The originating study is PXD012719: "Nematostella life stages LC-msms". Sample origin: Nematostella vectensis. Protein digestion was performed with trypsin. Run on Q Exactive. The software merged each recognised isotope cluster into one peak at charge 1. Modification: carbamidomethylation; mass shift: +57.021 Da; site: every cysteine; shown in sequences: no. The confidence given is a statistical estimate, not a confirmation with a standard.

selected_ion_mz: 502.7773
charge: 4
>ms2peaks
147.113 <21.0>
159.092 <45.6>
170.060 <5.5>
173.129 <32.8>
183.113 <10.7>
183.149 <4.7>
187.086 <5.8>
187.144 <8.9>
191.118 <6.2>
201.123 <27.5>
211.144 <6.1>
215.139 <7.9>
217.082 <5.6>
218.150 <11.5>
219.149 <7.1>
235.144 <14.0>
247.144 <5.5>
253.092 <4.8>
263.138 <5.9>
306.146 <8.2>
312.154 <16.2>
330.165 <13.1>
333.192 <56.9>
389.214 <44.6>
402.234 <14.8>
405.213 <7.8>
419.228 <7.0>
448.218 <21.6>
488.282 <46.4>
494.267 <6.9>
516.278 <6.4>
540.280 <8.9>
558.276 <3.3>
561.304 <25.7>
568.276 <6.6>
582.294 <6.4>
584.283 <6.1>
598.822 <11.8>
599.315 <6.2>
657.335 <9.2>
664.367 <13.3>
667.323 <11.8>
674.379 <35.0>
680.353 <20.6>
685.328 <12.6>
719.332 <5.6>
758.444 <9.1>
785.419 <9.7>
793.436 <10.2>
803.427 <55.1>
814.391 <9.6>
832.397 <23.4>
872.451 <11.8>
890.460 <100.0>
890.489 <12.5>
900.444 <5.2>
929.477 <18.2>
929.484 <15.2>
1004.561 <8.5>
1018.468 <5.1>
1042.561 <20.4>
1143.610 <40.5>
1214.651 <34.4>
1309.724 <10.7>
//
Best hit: YVAAYLLATLGNNKNPSAK
Confidence: confident
Next best: none
Modified residues: none; Mass error: +0.6 ppm; Explained intensity: 30%; Source protein: Large ribosomal subunit protein P2 (NEMVEDRAFT_v1g160310, A7RLY2); Protein positions: 3-21; Measured neutral mass: 2007.080 Da; Order not fixed by the main ion series: Y1-V2, N12-K14, P16-S17
Marked peaks: y1 (147.11); y2 (218.15); y4 (402.23); y5 (516.28); y8 (872.45); y9 (929.48); y10 (1042.56); y11 (1143.61); y12 (1214.65); y13++ (664.37); b2 (263.14); b4 (405.21); b5 (568.28); y2-NH3 (201.12); y12-H2O++ (598.82); y12-NH3++ (599.32); y13-H2O (1309.72); y15-H2O++ (793.44); a2 (235.14); a5 (540.28); int AAY (306.15); int AAYL (419.23)